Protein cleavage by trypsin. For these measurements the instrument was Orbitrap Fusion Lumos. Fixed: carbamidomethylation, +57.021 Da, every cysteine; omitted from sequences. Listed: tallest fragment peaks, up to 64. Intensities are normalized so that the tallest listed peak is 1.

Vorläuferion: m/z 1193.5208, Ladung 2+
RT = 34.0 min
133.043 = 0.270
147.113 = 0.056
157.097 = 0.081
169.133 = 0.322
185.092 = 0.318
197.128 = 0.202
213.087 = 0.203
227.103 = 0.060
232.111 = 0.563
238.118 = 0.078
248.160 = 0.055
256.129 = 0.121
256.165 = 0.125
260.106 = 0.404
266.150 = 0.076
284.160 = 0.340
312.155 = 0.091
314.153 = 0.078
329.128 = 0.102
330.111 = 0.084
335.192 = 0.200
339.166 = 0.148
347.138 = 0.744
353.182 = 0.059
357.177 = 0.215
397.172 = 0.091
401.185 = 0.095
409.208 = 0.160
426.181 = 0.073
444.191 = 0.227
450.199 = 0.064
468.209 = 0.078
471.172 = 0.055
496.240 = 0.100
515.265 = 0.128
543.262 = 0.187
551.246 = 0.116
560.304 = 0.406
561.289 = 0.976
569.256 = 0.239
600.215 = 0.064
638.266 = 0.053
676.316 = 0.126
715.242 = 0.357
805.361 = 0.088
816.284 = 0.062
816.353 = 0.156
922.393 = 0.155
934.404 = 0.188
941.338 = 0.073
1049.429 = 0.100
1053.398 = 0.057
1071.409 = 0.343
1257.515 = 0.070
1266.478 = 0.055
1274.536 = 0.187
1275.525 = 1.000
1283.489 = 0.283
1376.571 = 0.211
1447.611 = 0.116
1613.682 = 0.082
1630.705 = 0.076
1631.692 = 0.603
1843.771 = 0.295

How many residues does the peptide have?
Residues: 22.

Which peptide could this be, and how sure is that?
- CVSPVPDPSATPEDEEDPQ[Deamidated]STK, probability 95%

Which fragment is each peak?
mz,ion
133.04,a(1)+
147.11,y(1)+
157.10,int SP-CO
169.13,int PV-CO
185.09,int SP
197.13,int PV
213.09,int PD
227.10,int PE
232.11,a(2)+
238.12,int PSA-H2O
248.16,y(2)+
256.13,int PSA
260.11,b(2)+
266.15,int VSP-H2O
284.16,int VSP
312.16,int VPD
329.13,b(3)-H2O+
335.19,y(3)+
347.14,b(3)+
357.18,int PSAT
397.17,int PDPS
409.21,int PVPD
426.18,b(4)-H2O+
444.19,b(4)+
468.21,int PDPSA
471.17,int PEDE
515.27,a(5)+
543.26,b(5)+
561.29,y(5)+
569.26,int PDPSAT
600.22,int PEDEE
638.27,y(11)++
676.32,y(6)+
715.24,int PEDEED
805.36,y(7)+
816.35,y(15)++
922.39,y(17)++
934.40,y(8)+
1049.43,y(9)+
1257.52,y(11)-H2O+
1275.53,y(11)+
1376.57,y(12)+
1447.61,y(13)+
1613.68,y(15)-H2O+
1631.69,y(15)+
1843.77,y(17)+